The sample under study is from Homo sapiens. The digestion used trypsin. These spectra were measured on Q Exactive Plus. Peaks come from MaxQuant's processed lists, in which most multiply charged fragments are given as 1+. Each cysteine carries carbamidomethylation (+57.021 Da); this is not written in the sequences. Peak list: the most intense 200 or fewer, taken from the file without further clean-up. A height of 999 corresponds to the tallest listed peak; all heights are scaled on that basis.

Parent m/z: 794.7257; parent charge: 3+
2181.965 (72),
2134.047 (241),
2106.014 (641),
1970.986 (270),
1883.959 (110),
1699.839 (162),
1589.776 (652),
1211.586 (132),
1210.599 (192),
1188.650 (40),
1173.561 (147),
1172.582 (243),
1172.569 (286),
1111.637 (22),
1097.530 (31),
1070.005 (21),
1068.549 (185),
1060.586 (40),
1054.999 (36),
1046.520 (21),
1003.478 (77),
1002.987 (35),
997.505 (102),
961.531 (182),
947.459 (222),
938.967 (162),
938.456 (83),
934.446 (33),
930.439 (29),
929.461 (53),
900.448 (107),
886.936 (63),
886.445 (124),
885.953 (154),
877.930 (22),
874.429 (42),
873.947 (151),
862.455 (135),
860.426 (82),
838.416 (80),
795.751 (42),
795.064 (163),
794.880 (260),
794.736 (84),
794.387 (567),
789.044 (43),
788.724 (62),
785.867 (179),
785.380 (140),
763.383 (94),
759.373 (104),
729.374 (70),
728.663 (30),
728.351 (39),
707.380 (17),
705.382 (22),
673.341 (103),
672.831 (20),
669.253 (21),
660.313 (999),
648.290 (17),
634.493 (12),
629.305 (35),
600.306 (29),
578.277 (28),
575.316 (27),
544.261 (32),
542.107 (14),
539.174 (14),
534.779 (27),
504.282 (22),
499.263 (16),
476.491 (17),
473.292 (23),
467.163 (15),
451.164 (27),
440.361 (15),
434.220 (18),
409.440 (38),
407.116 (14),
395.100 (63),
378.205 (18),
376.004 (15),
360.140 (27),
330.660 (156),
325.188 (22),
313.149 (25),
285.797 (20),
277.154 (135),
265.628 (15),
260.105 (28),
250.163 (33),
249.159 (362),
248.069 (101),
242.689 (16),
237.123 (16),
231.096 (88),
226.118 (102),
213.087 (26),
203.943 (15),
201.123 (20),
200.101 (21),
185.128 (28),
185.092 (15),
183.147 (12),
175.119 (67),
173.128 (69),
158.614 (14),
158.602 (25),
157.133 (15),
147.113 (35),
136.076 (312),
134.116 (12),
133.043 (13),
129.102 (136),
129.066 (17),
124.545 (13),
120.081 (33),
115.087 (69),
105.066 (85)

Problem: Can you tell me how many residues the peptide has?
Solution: The peptide has 20 residues.

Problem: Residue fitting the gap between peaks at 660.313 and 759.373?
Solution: Gap of 99.060 observed, consistent with residue mass 99.068 for valine (V).

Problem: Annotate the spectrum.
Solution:
| m/z | ion |
|---|---|
| 175.12 | y1 +R |
| 434.22 | y3 +MQ |
| 660.31 | y5 +PE |
| 330.66 | y5^2 |
| 759.37 | y6 +V |
| 860.43 | y7 +T |
| 947.46 | y8 +S |
| 1172.57 | y10 +PQ |
| 707.38 | y12^2 +KL |
| 838.42 | y14^2 +FD |
| 873.95 | y15^2 +A |
| 938.46 | y16^2 +E |
| 1002.99 | y17^2 +E |
| 2106.01 | y18 +T |
| 277.15 | b2 +LY |
| 378.21 | b3 +T |
| 1210.60 | b10 |
| 929.46 | y8-H2O |
| 930.44 | y8-NH3 |
| 578.28 | y10-NH3^2 |
| 249.16 | a2 |
| 788.72 | prec-H2O^3 |
| 789.04 | prec-NH3^3 |
| 173.13 | internal-TV-CO |
| 201.12 | internal-TV |
| 213.09 | internal-TE-H2O |
| 226.12 | internal-PQ |
| 231.10 | internal-TE |
| 260.11 | internal-MQ |
| 313.15 | internal-PQS |
| 360.14 | internal-TEE |
| 504.28 | internal-FDKL |
| 120.08 | immonium F |
| 136.08 | immonium Y |
| 250.16 | a2+i |

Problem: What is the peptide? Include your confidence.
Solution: LYTEEAFDKLPQSTVPEMQR, probability 99%